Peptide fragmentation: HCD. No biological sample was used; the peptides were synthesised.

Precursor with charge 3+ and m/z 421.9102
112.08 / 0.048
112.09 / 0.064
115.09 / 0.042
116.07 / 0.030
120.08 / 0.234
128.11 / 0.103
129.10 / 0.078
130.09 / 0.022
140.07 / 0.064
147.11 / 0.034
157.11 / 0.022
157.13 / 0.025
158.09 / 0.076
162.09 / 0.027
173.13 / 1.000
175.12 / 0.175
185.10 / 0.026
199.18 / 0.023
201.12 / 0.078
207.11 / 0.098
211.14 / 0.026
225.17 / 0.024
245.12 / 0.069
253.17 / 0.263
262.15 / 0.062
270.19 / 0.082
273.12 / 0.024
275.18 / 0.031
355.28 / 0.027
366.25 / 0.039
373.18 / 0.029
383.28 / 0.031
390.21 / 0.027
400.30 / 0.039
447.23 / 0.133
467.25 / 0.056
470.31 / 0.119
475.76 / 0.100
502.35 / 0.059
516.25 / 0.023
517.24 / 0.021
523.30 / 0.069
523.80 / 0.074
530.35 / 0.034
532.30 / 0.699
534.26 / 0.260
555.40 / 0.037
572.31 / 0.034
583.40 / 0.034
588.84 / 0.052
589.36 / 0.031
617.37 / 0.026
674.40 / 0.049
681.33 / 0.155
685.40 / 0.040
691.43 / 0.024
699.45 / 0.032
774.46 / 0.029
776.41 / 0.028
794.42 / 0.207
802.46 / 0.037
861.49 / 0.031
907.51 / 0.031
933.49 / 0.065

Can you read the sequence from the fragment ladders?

Precursor m/z 421.9102, charge 3+, neutral mass 1262.709 Da.

y series, reading in from the C-terminus, initial value water plus a proton (19.018):
y1 175.12: +156.10 = R
y2 262.15: +87.03 = S
y3 390.21: +128.06 = Q
y4 447.23: +57.02 = G
y5 534.26: +87.03 = S
y6 681.33: +147.07 = F
y7 794.42: +113.09 = L/I
Whole peptide (MH+) minus the last y ion: 469.30 = an unassigned stretch

b series (read from the N-terminus; start 1.007, a proton):
b2 201.12: +200.11 = perhaps L/I + S, or T + V (order unknown)
b4 470.31: +269.19 = perhaps L/I + R (order unknown)
b5 583.40: +113.09 = L/I

Sequence with mass gaps: [gap 200.11][gap 269.19]LFSGQSR. L = Leu or Ile.

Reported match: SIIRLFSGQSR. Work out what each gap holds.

200.11 = SI (calculated 200.116)
269.19 = IR (calculated 269.185)
Calculated mass 1262.710 Da; observed 1262.709 Da.

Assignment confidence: secure, 99%
Explained peaks: 173.13 [a2], 532.30 [y9^2], 534.26 [y5], 120.08 [imm. F], 794.42 [y7], 175.12 [y1], 681.33 [y6], 447.23 [y4], 470.31 [b4], 475.76 [y8^2], 270.19 [int. IR], 201.12 [b2], 158.09 [y1-17], 523.80 [y9-18^2 13C], 523.30 [y9-18^2], 245.12 [y2-17], 933.49 [y8-17], 112.09 [imm. R-17], 262.15 [y2], 467.25 [y8-17^2], 588.84 [y10^2], 555.40 [a5], 583.40 [b5], 383.28 [int. IIR], 373.18 [y3-17], 776.41 [y7-18], 390.21 [y3], 273.12 [int. SGQ], 516.25 [y5-18], 157.11 [y1-18], 517.24 [y5-17]